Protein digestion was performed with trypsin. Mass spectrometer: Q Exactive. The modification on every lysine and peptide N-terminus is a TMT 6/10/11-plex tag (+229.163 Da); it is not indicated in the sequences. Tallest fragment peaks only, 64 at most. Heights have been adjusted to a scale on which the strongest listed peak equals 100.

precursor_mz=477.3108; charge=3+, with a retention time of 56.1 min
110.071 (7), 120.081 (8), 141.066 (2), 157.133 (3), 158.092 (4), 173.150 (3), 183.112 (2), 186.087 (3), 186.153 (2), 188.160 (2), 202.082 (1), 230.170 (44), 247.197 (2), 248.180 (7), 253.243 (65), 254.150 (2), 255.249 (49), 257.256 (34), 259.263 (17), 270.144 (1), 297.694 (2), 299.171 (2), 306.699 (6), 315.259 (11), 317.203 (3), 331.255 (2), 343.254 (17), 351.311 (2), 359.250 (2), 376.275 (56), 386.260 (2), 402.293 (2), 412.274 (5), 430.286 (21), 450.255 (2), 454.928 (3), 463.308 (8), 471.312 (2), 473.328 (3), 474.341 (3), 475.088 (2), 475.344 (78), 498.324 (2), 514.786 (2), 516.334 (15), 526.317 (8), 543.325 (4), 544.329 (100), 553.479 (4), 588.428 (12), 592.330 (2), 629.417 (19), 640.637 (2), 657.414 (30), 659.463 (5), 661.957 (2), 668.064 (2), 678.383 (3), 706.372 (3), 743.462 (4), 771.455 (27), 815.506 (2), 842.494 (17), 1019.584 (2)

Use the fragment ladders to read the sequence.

The 3+ precursor at m/z 477.3108 corresponds to a neutral mass of 1428.911 Da.

From the C-terminus, the y series, with water plus one proton (19.018) as its origin:
y1 376.275: +357.257 = K(+229.16)
y2 475.344: +99.069 = V
y3 588.428: +113.084 = L/I
y4 659.463: +71.035 = A
From the end of the y ladder to the whole peptide (MH+): 770.45 = an unread stretch

Beginning at a proton (1.007), read the b ions from the N-terminus:
b1 343.254: +342.247 = L/I with the terminal +229.16
b2 430.286: +87.032 = S
b3 544.329: +114.043 = N
b4 657.414: +113.085 = L/I
b5 771.455: +114.041 = N
b6 842.494: +71.039 = A
From the last b ion up to MH+ less water: 569.41 = an unread stretch

ISNINAIVK is the matched peptide, and its calculated mass is 1428.907 Da. The mass differences alone cannot distinguish L from I.

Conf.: 99%
Peaks accounted for:
158.092: int(NA-CO)
186.087: int(NA)
202.082: int(SN)
230.170: intact tag
299.171: int(INA)
315.259: a1
343.254: b1
359.250: y1-NH3
376.275: y1
402.293: a2
412.274: b2-H2O
430.286: b2
475.344: y2
516.334: a3
526.317: b3-H2O
544.329: b3
588.428: y3
629.417: a4
657.414: b4
659.463: y4
743.462: a5
771.455: b5
842.494: b6